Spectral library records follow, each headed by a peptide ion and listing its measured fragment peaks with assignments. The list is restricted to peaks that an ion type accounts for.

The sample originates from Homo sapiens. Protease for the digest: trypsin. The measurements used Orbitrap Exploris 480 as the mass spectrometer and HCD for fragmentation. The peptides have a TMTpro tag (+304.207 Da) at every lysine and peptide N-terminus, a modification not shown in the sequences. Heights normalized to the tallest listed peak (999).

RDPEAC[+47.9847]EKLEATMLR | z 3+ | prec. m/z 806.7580
112.0872 76 Imm-R-NH3
158.0925 131 y1-NH3
175.1191 934 y1
271.1761 110 y2-NH3
288.2032 206 y2
288.6750 153 b2++
305.2146 432 tag ion
401.7224 188 b4++
419.2426 201 y3
437.2409 139 b5++
461.3165 269 b1
520.2911 391 y4
559.3154 235 b2-NH3
562.3513 100 int EK
576.3422 813 b2
591.3281 860 y5
633.3828 175 y8++
675.4362 81 int EKL
697.9037 260 y9++
702.3594 128 y6-H2O
713.3429 83 int C[+47.9847]EK
720.3709 999 y6
774.4438 168 a4
785.4160 86 b4-NH3
793.4118 82 b8++
802.4373 360 b4
833.4547 752 y7
845.4792 165 a5
856.4488 135 b5-NH3
873.4735 231 b5
1153.5092 153 b7
1265.7594 176 y8
1394.7985 159 y9
Estimated probability: 0.90

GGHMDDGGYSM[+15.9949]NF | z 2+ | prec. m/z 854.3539
110.0714 224 Imm-H
120.0809 129 Imm-F
136.0758 351 Imm-Y
166.0862 71 y1
173.0559 57 int DG
217.0640 137 int SM[+15.9949]-H2O
221.0922 70 int GY
235.0747 211 int SM[+15.9949]
251.1028 48 int YS
262.0855 93 int M[+15.9949]N
263.1024 109 y2-NH3
280.1289 106 y2
305.2149 84 tag ion
349.1180 51 int SM[+15.9949]N
362.2354 93 b1
410.1380 47 y3-NH3
419.2573 235 b2
450.2020 48 b6-H2O++
459.2088 331 b6++
478.7148 50 b7-H2O++
487.7197 527 b7++
507.2250 174 b8-H2O++
516.2300 999 b8++
528.3211 287 a3
556.3157 613 b3
597.7628 56 b9++
632.2725 230 b10-H2O++
641.2785 63 b10++
659.3615 82 a4
687.3563 127 b4
802.3824 181 b5
917.4094 161 b6
974.4323 99 b7
1003.4570 60 a8
1031.4541 218 b8
Estimated probability: 0.99

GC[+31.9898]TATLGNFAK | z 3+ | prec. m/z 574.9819
120.0808 999 Imm-F
171.1128 52 int LG
172.0717 99 int GN
173.0922 36 int TA
187.1443 139 int TL-CO
215.1390 51 int TL
285.1558 54 int LGN
305.2146 294 tag ion
319.1403 44 int GNF
362.2358 184 b1
451.3199 872 y1
497.2347 769 b2
522.3570 793 y2
580.2724 45 b3-H2O
598.2827 105 b3
651.3089 112 b4-H2O
669.3204 112 b4
669.4286 102 y3
752.3564 345 b5-H2O
770.3675 122 b5
783.4688 50 y4
823.4603 64 y5-NH3
840.4900 66 y5
Estimated probability: 0.90